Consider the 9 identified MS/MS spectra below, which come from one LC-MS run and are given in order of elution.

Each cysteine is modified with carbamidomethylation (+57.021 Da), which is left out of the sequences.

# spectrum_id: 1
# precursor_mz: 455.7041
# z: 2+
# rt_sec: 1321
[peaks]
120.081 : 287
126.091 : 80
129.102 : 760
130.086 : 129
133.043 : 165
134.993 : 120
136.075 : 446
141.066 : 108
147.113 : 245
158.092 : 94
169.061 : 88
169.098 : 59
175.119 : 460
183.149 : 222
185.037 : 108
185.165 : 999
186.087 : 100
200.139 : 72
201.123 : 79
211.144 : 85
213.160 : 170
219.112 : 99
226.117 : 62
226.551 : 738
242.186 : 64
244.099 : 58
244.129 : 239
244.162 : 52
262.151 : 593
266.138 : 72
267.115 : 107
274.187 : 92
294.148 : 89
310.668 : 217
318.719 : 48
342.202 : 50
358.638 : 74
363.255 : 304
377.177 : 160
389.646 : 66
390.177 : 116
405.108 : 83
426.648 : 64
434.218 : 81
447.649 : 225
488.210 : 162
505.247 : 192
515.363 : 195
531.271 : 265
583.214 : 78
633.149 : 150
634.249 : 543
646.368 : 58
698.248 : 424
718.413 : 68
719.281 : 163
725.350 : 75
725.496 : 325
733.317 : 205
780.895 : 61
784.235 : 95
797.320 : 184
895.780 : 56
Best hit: LVDECM[Oxidation]K
Confidence in the match: fairly high
Protein: Ornithine carbamoyltransferase (argF, A0ABX5QQI8)
Measured neutral mass: 909.394 Da
Peak identities:
129.102 → y1-H2O
130.086 → y1-NH3
133.043 → immonium C(cam)
147.113 → y1
185.165 → a2
213.160 → b2
294.148 → y2
634.249 → y5-CH4SO
698.248 → y5
733.317 → y6-CH4SO
797.320 → y6

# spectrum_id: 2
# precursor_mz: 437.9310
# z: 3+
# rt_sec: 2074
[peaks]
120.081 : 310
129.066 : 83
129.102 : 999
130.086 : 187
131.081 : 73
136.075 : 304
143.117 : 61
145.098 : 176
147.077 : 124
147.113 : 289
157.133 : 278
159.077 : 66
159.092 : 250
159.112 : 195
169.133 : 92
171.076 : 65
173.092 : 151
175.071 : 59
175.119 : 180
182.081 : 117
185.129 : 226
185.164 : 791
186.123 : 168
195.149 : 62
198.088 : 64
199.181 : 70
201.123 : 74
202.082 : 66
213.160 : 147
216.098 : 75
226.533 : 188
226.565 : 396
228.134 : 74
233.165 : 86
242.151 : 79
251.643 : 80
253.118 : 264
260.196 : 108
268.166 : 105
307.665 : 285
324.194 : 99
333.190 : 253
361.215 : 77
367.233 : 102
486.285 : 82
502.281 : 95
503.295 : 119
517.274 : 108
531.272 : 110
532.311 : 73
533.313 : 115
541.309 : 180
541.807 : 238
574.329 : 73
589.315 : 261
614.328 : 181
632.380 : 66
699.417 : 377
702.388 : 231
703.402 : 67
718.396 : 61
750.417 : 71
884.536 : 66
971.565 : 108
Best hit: IVQSGKPVAVWK
Confidence in the match: high
Protein: Urocanate hydratase (hutU, A0ABX5QSJ1)
Measured neutral mass: 1310.771 Da
Peak identities:
129.102 → y1-H2O
130.086 → y1-NH3
147.113 → y1
159.092 → immonium W
185.164 → a2
195.149 → b2-H2O
213.160 → b2
268.166 → PVA internal
324.194 → b3-NH3
333.190 → y2
367.233 → PVAV internal
486.285 → y9²⁺
503.295 → y4
541.309 → y10-H2O²⁺
541.807 → y10-NH3²⁺
574.329 → b11-H2O²⁺
699.417 → y6
884.536 → y8
971.565 → y9

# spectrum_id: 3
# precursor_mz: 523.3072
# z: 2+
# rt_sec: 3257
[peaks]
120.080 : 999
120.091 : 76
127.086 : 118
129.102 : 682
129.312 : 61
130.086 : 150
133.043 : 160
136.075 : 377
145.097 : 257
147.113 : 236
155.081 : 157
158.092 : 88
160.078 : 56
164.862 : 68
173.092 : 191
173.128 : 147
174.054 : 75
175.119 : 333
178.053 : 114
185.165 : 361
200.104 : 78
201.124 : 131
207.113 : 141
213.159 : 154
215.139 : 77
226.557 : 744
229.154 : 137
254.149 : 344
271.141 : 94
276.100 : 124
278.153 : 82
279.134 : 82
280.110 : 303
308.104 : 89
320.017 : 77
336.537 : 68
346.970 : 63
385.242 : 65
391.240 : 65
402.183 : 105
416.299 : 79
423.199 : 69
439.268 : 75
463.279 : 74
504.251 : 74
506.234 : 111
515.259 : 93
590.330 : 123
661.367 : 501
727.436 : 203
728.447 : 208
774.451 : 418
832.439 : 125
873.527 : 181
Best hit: ATVLAQAMIK
Confidence in the match: high
Protein: Chaperonin GroEL (groL, A0ABX5QTC8)
Measured neutral mass: 1044.600 Da
Peak identities:
129.102 → y1-H2O
130.086 → y1-NH3
145.097 → a2
147.113 → y1
155.081 → b2-H2O
173.092 → b2
254.149 → b3-H2O
271.141 → AQA internal
385.242 → b4
391.240 → y3
590.330 → y5
661.367 → y6
774.451 → y7
873.527 → y8

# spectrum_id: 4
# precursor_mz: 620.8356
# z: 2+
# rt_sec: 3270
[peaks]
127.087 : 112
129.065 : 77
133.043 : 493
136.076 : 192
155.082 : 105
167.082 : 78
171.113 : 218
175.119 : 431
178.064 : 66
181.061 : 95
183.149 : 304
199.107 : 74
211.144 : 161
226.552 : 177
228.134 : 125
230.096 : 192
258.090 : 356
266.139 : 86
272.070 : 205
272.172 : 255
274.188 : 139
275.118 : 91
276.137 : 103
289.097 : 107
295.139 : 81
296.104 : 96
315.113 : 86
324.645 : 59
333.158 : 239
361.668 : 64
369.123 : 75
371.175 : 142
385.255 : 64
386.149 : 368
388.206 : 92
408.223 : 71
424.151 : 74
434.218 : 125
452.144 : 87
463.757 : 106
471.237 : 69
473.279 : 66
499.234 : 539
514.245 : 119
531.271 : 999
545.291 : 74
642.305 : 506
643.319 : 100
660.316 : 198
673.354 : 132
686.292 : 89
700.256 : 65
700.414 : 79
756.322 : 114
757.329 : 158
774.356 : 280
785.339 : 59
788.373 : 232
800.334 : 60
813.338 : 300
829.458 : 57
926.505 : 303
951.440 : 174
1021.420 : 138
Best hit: GGLSPEQVINAR
Confidence in the match: fairly high
Protein: Hydroxyacid dehydrogenase (CBS1_01925, A0ABX5QQI4)
Measured neutral mass: 1239.657 Da
Peak identities:
175.119 → y1
228.134 → b3
463.757 → y8²⁺
473.279 → y4
700.414 → y6
829.458 → y7
926.505 → y8

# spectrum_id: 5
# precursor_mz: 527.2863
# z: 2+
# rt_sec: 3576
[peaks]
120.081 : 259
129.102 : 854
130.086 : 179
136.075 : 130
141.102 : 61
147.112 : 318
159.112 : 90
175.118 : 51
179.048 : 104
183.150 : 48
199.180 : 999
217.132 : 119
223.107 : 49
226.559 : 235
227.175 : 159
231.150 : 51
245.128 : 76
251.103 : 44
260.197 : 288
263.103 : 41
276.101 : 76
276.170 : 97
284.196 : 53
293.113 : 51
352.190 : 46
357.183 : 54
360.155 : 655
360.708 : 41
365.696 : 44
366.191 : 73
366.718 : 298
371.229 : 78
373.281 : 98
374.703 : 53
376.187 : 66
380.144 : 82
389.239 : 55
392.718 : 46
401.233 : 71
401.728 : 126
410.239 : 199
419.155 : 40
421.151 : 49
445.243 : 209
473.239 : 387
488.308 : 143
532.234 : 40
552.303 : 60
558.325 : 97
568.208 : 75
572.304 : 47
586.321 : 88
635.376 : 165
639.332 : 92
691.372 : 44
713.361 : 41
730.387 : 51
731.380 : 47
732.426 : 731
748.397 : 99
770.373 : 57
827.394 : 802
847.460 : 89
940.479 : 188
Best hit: IIGMSYEIK
Confidence in the match: high
Protein: Elongation factor Tu (tuf, A0ABX5QRM1)
Measured neutral mass: 1052.558 Da
Peak identities:
129.102 → y1-H2O
130.086 → y1-NH3
136.075 → immonium Y
147.112 → y1
199.180 → a2
227.175 → b2
260.197 → y2
276.101 → GMS internal
284.196 → b3
371.229 → y3-H2O
380.144 → SYE internal
389.239 → y3
552.303 → y4
639.332 → y5
770.373 → y6
827.394 → y7
940.479 → y8

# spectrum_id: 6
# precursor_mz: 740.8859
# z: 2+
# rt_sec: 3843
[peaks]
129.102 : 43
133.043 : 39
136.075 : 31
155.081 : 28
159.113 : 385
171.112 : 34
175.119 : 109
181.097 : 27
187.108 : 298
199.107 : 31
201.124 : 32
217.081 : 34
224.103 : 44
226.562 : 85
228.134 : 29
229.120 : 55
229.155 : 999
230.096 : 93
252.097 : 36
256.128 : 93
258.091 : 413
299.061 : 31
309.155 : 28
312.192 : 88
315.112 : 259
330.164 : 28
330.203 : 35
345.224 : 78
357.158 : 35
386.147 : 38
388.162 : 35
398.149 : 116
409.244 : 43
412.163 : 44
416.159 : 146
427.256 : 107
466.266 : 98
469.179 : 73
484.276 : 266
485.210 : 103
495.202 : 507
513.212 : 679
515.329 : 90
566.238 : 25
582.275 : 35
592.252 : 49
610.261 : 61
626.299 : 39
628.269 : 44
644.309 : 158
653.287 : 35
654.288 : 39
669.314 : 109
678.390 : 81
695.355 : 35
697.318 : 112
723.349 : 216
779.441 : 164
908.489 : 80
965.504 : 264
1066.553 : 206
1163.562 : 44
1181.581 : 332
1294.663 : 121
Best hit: SVIDTGETYGIAVR
Confidence in the match: high
Protein: Basic amino acid ABC transporter substrate-binding protein (CBS1_03555, A0ABX5QR36)
Measured neutral mass: 1479.757 Da
Peak identities:
136.075 → immonium Y
159.113 → a2
175.119 → y1
187.108 → b2
330.164 → IDT internal
345.224 → y3
515.329 → y5
678.390 → y6
779.441 → y7
908.489 → y8
965.504 → y9
1066.553 → y10
1163.562 → y11-H2O
1181.581 → y11
1294.663 → y12

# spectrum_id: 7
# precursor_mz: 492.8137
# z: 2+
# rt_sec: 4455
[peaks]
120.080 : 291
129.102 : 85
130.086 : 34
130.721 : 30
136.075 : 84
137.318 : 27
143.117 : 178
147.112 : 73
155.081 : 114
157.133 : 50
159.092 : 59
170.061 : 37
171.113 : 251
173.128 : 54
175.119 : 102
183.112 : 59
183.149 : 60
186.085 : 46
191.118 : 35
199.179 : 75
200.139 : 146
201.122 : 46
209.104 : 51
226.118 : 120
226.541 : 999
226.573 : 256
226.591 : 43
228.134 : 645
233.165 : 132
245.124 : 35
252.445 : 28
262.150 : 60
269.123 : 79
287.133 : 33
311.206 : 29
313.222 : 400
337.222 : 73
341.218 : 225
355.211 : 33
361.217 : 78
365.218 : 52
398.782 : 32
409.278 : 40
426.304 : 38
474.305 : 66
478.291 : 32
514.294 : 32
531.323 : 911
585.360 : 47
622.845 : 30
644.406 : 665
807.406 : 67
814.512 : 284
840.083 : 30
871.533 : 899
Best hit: IGGLIGLVSR
Confidence in the match: high
Protein: GLUG domain-containing protein (CBS1_07545, A0ABX5QT97)
Measured neutral mass: 983.613 Da
Peak identities:
143.117 → a2
171.113 → b2
175.119 → y1
200.139 → a3
228.134 → b3
245.124 → y2-NH3
262.150 → y2
313.222 → a4
341.218 → b4
361.217 → y3
474.305 → y4
514.294 → y5-NH3
531.323 → y5
644.406 → y6
814.512 → y8
871.533 → y9

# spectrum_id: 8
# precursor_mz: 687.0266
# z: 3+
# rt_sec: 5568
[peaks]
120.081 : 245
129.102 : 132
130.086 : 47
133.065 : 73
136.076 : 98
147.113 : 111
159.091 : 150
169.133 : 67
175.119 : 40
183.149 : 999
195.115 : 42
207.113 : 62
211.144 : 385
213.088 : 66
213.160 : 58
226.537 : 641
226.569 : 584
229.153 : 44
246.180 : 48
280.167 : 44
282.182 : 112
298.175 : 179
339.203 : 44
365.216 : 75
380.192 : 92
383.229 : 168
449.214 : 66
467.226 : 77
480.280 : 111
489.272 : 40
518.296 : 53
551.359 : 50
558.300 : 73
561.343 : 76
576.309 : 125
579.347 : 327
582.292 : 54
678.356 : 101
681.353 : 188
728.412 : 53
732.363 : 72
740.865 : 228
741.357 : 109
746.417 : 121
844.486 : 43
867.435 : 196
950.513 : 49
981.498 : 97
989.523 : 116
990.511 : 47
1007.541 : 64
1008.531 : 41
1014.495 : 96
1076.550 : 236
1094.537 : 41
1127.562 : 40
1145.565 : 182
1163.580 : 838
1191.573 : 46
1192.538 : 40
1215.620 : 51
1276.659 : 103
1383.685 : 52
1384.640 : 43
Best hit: PLATPVPPANSFWYNSAVK
Confidence in the match: high
Protein: ABC transporter substrate-binding protein (CBS1_04840, A0ABX5QRL8)
Measured neutral mass: 2058.058 Da
Peak identities:
120.081 → immonium F
129.102 → y1-H2O
130.086 → y1-NH3
136.076 → immonium Y
147.113 → y1
159.091 → immonium W
183.149 → a2
211.144 → b2
229.153 → y2-NH3
246.180 → y2
280.167 → TPV-H2O internal
282.182 → b3
298.175 → TPV internal
365.216 → b4-H2O
380.192 → PPAN internal
383.229 → b4
467.226 → PPANS internal
480.280 → b5
518.296 → y5
561.343 → b6-H2O
576.309 → PVPPAN internal
579.347 → b6
681.353 → y6
732.363 → y13-NH3²⁺
740.865 → y13²⁺
844.486 → b9
867.435 → y7
981.498 → y18²⁺
1014.495 → y8
1383.685 → y12

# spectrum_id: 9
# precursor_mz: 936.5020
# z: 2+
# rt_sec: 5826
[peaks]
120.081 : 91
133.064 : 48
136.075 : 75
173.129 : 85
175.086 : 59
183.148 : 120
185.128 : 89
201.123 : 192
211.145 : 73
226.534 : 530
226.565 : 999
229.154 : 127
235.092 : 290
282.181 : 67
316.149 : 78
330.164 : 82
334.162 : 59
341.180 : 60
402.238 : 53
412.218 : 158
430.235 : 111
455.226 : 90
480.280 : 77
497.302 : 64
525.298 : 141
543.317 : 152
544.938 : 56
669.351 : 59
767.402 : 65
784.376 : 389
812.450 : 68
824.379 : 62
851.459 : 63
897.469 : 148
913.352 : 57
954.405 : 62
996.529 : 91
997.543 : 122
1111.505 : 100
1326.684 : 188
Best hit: ALSGTLPTAGGATLDIVVTD
Confidence in the match: fairly high
Protein: Peptidase S8 (CBS1_04240, A0ABX5QRB4)
Measured neutral mass: 1870.989 Da
Peak identities:
185.128 → b2
235.092 → y2
316.149 → y3-H2O
330.164 → TLD internal
334.162 → y3
402.238 → a5
412.218 → b5-H2O
430.235 → b5
455.226 → PTAGGA internal
525.298 → b6-H2O
543.317 → b6
812.450 → b9
851.459 → b10-H2O
997.543 → b12
1326.684 → b15

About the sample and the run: In terms of species, the sample is from Fervidobacterium changbaicum. Conditions of this sample: strain: CBS-1; genome: CP026721. enzyme=trypsin. Instrument for these spectra: Orbitrap Exploris 480.